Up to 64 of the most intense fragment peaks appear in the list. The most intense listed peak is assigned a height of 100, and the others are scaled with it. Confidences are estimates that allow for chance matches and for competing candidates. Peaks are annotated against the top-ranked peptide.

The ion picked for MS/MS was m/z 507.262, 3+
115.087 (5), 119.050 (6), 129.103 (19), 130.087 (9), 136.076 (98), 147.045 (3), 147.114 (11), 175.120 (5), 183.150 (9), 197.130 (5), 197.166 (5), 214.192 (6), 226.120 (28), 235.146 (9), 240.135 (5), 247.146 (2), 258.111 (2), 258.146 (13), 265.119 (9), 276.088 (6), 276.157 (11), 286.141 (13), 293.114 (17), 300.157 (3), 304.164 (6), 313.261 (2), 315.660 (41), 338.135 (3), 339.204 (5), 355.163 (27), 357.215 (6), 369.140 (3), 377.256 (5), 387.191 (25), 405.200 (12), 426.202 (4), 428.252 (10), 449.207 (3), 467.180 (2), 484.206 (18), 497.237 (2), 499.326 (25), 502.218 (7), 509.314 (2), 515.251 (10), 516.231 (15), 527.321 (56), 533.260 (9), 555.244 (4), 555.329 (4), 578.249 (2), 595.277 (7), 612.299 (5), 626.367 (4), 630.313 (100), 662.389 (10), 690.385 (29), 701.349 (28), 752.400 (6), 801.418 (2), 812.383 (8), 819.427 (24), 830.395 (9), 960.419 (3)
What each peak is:
- 147.11: y1
- 276.16: y2
- 405.20: y3
- 533.26: y4
- 630.31: y5
- 315.66: y5(2+)
- 701.35: y6
- 830.40: y7
- 497.24: y8(2+)
- 357.22: b3
- 428.25: b4
- 527.32: b5
- 690.39: b6
- 819.43: b7
- 129.10: y1-18
- 130.09: y1-17
- 258.15: y2-18
- 387.19: y3-18
- 515.25: y4-18
- 516.23: y4-17
- 612.30: y5-18
- 812.38: y7-18
- 339.20: b3-18
- 509.31: b5-18
- 801.42: b7-18
- 214.19: a2
- 499.33: a5
- 662.39: a6
- 226.12: int(PQ)
- 258.11: int(QE)
- 265.12: int(YE-28)
- 286.14: int(DAV)
- 293.11: int(YE)
- 300.16: int(IDA)
- 355.16: int(PQE)
- 426.20: int(EAPQ)
- 449.21: int(DAVY)
- 484.21: int(PQEE)
- 136.08: imm Y
Peptide: KIDAVYEAPQEEK
Match probability: 99%
Calculated mass: 1518.7566 Da
Intensity explained: 86%
Bonds covered: 10 of 12
Residues the ladder does not order: K1-D3

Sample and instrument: Source organism: Homo sapiens. How were the ions fragmented? By HCD.